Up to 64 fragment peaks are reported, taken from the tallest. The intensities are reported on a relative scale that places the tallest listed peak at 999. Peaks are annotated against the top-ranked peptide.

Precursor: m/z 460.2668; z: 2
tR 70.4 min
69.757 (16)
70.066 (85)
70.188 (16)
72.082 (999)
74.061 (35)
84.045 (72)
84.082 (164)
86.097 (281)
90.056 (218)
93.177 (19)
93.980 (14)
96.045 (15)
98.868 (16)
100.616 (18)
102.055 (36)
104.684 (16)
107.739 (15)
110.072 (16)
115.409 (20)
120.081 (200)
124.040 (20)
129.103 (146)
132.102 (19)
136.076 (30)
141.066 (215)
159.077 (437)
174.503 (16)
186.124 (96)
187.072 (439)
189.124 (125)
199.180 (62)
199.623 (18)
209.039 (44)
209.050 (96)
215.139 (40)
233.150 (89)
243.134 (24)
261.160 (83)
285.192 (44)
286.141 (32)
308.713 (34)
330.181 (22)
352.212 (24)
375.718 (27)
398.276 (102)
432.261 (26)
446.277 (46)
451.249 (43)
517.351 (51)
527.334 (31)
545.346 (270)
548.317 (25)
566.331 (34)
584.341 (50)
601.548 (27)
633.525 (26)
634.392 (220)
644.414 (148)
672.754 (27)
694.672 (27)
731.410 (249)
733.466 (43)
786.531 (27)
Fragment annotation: 90.056 y1, 189.124 y2, 634.392 y6, 733.466 y7, 187.072 b2, 286.141 b3, 584.341 b6, 731.410 b7, 566.331 b6-H2O, 159.077 a2, 186.124 internal GK, 261.160 internal LF, 285.192 internal VGK, 398.276 internal VGKL, 446.277 internal GKLF, 72.082 imm V, 84.045 imm E-H2O, 84.082 imm K-NH3, 86.097 imm L/I, 102.055 imm E, 120.081 imm F
Peptide call: GEVGKLFVA 99%
PTMs: none
Precursor mass error: +1.7 ppm
Cleavages seen: 5 of 8
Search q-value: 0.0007
Protein: TBC1 domain family member 9 (TBC1D9, Q6ZT07)
Precursor neutral mass: 918.519 Da
Order taken from the database: G1-E2, G4-L6

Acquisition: Organism(s): Homo sapiens. Survey of the MHC class I immunopeptidome of primary high-grade serous ovarian cancer tumors to find tumor-specific antigens, including those from non-exonic and aberrantly expressed sequences. Each tumor was analysed separately, with some tumors injected twice; there are no treatment or control groups. Conditions of this sample: material: ovarian tumor tissue; clinical group: high-grade serous ovarian carcinoma; extract: MHC class I immunoprecipitated peptides (W6/32). Digestion enzyme: none used. The peptides were measured on Q Exactive HF.